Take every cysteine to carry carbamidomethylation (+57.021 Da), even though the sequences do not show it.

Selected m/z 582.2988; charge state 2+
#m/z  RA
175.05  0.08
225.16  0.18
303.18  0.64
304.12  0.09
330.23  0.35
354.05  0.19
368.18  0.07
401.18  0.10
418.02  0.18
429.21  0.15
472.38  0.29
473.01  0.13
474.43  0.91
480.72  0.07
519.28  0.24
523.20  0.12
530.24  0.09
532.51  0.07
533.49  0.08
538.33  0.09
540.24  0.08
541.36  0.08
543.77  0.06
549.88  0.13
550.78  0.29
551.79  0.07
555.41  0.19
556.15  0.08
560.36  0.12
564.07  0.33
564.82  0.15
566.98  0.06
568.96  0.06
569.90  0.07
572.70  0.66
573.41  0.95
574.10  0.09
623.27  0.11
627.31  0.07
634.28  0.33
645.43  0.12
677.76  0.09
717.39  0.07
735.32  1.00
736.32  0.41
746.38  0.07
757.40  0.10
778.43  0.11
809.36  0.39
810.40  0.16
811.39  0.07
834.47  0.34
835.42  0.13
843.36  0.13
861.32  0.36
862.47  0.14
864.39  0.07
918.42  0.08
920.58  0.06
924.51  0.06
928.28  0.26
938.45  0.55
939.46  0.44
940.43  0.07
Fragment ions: 175.05 y1+ +R, 303.18 y2+ +K, 519.28 y4+ +TD, 634.28 y5+ +D, 735.32 y6+ +T, 368.18 y6++, 834.47 y7+ +V, 474.43 y8++ +L, 330.23 b3+ +TDL, 429.21 b4+ +V, 530.24 b5+ +T, 746.38 b7+ +DT, 861.32 b8+ +D, 717.39 y6-H2O+, 627.31 b6-H2O+, 843.36 b8-H2O+, 401.18 a4+ or y3-NH3+, 573.41 parent-H2O++, 736.32 y6+ isotope, 835.42 y7+ isotope, 862.47 b8+ isotope
Sequence: TDLVTDTDKR [99%]
Modifications: none; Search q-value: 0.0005; From protein: Inositol-1-monophosphatase (KP509_29G080800, A0A8T2RB10); Residues: 103-112; Organism: Ceratopteris richardii; Precursor neutral mass: 1162.583 Da

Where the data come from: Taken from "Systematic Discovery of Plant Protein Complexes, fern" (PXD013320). Sample species: Ceratopteris richardii. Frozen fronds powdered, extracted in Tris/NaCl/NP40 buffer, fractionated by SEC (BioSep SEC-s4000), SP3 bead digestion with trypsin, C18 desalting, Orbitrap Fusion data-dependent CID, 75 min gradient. Protein cleavage by trypsin. Analysis was carried out on Orbitrap Fusion. MS2 resolution: low (0.5 m/z tolerance).